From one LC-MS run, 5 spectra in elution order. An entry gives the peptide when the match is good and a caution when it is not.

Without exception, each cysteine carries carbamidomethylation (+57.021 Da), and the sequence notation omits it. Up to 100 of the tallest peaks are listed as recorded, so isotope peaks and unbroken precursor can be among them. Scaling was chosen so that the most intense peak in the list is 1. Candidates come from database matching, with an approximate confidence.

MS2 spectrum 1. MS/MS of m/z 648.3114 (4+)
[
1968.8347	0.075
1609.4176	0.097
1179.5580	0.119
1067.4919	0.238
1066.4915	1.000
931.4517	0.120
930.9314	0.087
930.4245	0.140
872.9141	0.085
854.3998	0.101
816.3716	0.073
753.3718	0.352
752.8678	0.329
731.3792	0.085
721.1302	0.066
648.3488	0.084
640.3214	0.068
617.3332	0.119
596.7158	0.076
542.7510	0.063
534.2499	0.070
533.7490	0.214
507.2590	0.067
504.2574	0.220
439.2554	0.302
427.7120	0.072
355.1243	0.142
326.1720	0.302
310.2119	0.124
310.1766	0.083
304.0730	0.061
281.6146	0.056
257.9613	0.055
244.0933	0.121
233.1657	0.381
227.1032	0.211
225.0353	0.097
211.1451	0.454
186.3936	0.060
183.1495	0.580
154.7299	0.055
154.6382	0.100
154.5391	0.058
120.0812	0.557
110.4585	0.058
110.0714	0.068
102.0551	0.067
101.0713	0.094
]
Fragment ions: 101.0713 immonium Q | 102.0551 immonium E | 110.0714 immonium H | 120.0812 immonium F | 233.1657 a2 | 310.1766 y2 | 504.2574 y4 | 617.3332 y5 | 731.3792 b6 | 816.3716 y14++ | 872.9141 y15++ | 930.4245 b16++ | 930.9314 b16++ isotope | 931.4517 y8
Candidate: LFQDQVDIGDHYDIEANIGHYK [90%]
Chemical formula: C116H168N30O38 | Calculated mass: 2589.2136 Da | Mass error: +1.1 ppm | Intensity explained: 27% | Backbone bonds with an ion: 8 of 21 | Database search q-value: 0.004 | Measured neutral mass: 2589.216 Da | Order taken from the database: L1-V6, G9-I14, E15-A16, G19-H20, Y21-K22

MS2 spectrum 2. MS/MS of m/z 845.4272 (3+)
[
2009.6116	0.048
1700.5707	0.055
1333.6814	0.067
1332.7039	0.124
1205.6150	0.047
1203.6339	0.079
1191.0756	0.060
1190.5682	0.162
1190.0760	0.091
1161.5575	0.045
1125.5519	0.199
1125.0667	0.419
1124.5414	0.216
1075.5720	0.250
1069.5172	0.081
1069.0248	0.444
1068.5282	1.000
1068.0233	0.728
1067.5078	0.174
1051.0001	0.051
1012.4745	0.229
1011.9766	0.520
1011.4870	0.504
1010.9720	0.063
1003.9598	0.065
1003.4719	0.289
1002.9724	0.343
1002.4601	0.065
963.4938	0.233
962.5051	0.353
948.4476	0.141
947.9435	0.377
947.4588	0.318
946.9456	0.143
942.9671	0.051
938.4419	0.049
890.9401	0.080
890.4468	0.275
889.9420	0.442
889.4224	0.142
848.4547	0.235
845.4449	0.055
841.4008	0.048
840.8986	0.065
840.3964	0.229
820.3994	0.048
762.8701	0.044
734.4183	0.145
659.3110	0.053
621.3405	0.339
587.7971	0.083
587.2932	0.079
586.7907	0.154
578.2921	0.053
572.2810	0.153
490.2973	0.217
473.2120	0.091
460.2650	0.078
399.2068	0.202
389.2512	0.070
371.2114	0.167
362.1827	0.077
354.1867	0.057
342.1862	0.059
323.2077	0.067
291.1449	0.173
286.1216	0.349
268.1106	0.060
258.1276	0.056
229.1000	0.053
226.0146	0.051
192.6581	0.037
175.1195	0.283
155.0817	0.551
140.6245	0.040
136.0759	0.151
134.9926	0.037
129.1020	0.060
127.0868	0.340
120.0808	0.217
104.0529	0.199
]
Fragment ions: 104.0529 immonium M | 120.0808 immonium F | 127.0868 a2 | 155.0817 b2 | 175.1195 y1 | 258.1276 a3 | 268.1106 b3-H2O | 286.1216 b3 | 342.1862 int. PML | 371.2114 a4 | 399.2068 b4 | 460.2650 y3 | 578.2921 y9-NH3++ | 586.7907 y9++ | 587.2932 y9++ isotope | 587.7971 y9++ 2nd isotope | 889.4224 y14++ | 938.4419 y15-NH3++ | 946.9456 y15++ | 1002.4601 y16-NH3++ | 1010.9720 y16++ | 1067.5078 y17++
Candidate: GPMLLQDVMFLDELAHFDRER with an M+2 precursor [70%]; GPMLLQ(deam)DVMFLDELAHFDRER with an M+1 precursor [20%]
A deamidated peptide is hard to tell from a heavier isotope of the unmodified one.
Measured neutral mass: 2533.260 Da (M+2 peak)

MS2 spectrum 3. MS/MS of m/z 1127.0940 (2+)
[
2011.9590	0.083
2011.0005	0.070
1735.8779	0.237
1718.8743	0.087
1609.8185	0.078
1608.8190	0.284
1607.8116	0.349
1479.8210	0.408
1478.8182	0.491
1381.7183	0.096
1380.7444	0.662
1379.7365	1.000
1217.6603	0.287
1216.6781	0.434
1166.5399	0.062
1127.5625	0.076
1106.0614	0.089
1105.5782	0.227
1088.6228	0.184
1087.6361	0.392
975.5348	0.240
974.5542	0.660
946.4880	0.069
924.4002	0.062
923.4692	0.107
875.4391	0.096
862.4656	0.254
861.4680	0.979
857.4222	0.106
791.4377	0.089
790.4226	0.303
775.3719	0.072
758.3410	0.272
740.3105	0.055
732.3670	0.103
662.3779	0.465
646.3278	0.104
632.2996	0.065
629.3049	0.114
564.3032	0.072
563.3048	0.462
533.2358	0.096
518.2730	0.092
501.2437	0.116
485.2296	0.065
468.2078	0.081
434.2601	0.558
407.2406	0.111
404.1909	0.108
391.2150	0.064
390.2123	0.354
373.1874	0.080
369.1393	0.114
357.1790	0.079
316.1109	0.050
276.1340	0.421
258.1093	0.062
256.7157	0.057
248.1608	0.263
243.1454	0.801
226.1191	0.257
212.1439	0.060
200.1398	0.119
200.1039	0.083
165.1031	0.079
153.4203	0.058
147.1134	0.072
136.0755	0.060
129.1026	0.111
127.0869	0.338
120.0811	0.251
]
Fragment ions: 120.0811 immonium F | 129.1026 y1-H2O | 136.0755 immonium Y | 147.1134 y1 | 200.1039 int. AQ | 226.1191 b2-NH3 | 243.1454 b2 | 248.1608 y2 | 258.1093 int. QE | 276.1340 int. FQ | 357.1790 int. QEV | 373.1874 b3-NH3 | 390.2123 b3 | 391.2150 b3 isotope | 404.1909 int. FQQ | 434.2601 y4 | 501.2437 b4-NH3 | 518.2730 b4 | 533.2358 int. FQQE | 563.3048 y5 | 564.3032 y5 isotope | 629.3049 b5-NH3 | 646.3278 b5 | 662.3779 y6 | 732.3670 b12++ | 758.3410 b6-NH3 | 775.3719 b6 | 790.4226 y7 | 857.4222 b7-NH3 | 861.4680 y8 | 862.4656 y8 isotope | 923.4692 y16-H2O++ | 974.5542 y9 | 1087.6361 y10 | 1166.5399 b9 | 1216.6781 y11 | 1379.7365 y12 | 1380.7444 y12 isotope | 1478.8182 y13 | 1479.8210 y13 isotope | 1718.8743 y15-NH3 | 2011.0005 y17
Candidate: AK(carb)FQQEVYELLAQVESVTK [90%]
Chemical formula: C101H161N25O33 | Calculated mass: 2252.1689 Da | Mass error: +2.0 ppm | Intensity explained: 75% | Backbone bonds with an ion: 16 of 18 | Measured neutral mass: 2252.173 Da | Order taken from the database: A1-K2, S16-V17

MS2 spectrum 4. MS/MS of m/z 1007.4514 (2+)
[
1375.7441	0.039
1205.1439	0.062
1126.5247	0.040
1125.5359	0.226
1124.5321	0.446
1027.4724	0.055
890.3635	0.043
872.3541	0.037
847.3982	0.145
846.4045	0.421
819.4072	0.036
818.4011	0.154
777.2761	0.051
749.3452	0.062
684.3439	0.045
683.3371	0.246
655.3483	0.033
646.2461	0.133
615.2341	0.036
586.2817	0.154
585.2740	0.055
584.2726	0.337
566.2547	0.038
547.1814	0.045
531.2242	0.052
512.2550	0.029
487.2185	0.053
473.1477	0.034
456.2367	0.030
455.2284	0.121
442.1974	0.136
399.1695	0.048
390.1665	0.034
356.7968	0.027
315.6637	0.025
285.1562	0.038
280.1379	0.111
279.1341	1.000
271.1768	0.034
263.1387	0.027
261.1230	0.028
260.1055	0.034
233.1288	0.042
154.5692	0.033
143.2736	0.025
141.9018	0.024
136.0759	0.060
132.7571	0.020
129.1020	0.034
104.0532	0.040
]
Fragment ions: 104.0532 immonium M | 136.0759 immonium Y | 260.1055 int. MQ | 261.1230 y2-H2O | 263.1387 int. VY | 279.1341 y2 | 280.1379 y2 isotope | 285.1562 int. QGV | 390.1665 int. PYE | 442.1974 y3 | 455.2284 int. PPPY | 487.2185 int. PPYE | 547.1814 b5 | 584.2726 int. PPPYE | 585.2740 int. PPPYE isotope | 586.2817 int. PPYEV | 646.2461 b6 | 683.3371 int. PPPYEV | 684.3439 int. PPPYEV isotope | 749.3452 int. PPYEVY | 777.2761 b7 | 872.3541 b8-H2O | 890.3635 b8 | 1027.4724 y8 | 1124.5321 y9 | 1125.5359 y9 isotope
Candidate: DDMQGVMLPPPYEVYPY [90%]
Chemical formula: C93H132N18O28S2 | Calculated mass: 2012.8900 Da | Mass error: -0.9 ppm | Intensity explained: 71% | Backbone bonds with an ion: 7 of 16 | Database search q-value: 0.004 | Measured neutral mass: 2012.888 Da | Order taken from the database: D1-G5, P10-V14, P16-Y17

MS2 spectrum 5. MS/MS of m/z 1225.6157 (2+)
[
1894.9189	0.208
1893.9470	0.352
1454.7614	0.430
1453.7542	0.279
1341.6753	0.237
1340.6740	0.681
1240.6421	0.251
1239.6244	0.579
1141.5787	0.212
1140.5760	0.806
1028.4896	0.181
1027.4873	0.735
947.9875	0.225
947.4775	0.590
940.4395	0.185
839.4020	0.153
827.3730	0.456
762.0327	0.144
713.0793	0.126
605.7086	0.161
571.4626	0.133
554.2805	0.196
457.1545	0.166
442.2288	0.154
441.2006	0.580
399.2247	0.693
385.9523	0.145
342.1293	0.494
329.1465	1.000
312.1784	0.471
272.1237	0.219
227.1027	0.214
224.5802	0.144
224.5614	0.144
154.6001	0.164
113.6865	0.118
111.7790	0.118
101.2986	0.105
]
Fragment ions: 227.1027 int. PE | 272.1237 b2 | 312.1784 y2 | 329.1465 b3 | 342.1293 int. DPE | 442.2288 b4 | 457.1545 int. DPED | 554.2805 int. PEDVL | 827.3730 y6 | 940.4395 y7 | 947.4775 y16++ | 947.9875 y16++ isotope | 1027.4873 y8 | 1028.4896 y8 isotope | 1140.5760 y9 | 1141.5787 y9 isotope | 1239.6244 y10 | 1340.6740 y11 | 1341.6753 y11 isotope | 1453.7542 y12 | 1454.7614 y12 isotope | 1893.9470 y16
Candidate: (carb)-DLGLDPEDVLTVLSLWEAEHR [70%]
Measured neutral mass: 2449.217 Da

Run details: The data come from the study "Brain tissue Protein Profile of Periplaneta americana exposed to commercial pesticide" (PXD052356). The analysed material came from Periplaneta americana. The sample: material: brain tissue; treatment: commercial pesticide (Laxman Rekha). The proteins were cleaved with trypsin. Tandem mass spectra were obtained on Q Exactive by means of HCD fragmentation.